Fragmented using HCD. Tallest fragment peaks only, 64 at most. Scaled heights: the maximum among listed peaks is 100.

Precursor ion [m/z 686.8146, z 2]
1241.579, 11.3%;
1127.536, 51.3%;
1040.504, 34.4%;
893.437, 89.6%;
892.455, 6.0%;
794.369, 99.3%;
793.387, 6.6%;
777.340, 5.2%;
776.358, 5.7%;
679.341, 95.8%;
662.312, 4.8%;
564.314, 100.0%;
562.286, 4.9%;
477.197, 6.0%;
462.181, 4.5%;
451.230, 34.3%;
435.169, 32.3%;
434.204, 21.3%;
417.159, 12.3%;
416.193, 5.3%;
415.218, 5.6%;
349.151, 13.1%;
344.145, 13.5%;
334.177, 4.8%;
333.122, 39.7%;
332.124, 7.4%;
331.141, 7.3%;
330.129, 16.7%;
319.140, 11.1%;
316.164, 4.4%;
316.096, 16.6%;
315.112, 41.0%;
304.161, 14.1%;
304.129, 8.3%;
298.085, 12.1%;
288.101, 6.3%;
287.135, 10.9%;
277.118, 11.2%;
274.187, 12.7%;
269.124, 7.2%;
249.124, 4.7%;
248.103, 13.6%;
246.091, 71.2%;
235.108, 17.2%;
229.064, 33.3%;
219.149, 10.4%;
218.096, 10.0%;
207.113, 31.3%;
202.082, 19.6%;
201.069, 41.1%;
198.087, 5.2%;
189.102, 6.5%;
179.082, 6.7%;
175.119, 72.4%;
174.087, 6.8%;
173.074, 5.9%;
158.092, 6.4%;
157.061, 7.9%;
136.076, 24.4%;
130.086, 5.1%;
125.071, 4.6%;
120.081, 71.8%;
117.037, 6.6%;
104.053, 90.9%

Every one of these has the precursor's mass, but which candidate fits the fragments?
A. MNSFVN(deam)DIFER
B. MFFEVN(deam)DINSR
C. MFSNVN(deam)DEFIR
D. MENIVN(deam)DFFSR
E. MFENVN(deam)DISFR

A fits best. b and y ions matched: 12 for A, 2 for B, 6 for C, 2 for D and 2 for E.

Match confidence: high
Annotation: 564.314: y4+ | 794.369: y6+ | 679.341: y5+ | 104.053: immonium M | 893.437: y7+ | 175.119: y1+ | 120.081: immonium F | 246.091: b2+ | 1127.536: y9+ | 315.112: b3-H2O+ | 333.122: b3+ | 1040.504: y8+ | 451.230: y3+ | 229.064: b2-NH3+ | 207.113: int SF-CO | 434.204: y3-NH3+ | 202.082: int NS | 235.108: int SF | 330.129: int VN(deam)D | 316.096: b3-NH3+ | 304.161: y2+ | 344.145: int N(deam)DI | 349.151: int NSF | 1241.579: y10+ | 277.118: int FE | 287.135: y2-NH3+ | 218.096: a2+ | 331.141: int NSF-H2O | 174.087: int NS-CO | 158.092: y1-NH3+ | 477.197: int FVN(deam)D | 776.358: y6-H2O+ | 777.340: y6-NH3+ | 662.312: y5-NH3+ | 334.177: int SFV | 249.124: int FE-CO | 462.181: b4-H2O+ | 316.164: int SFV-H2O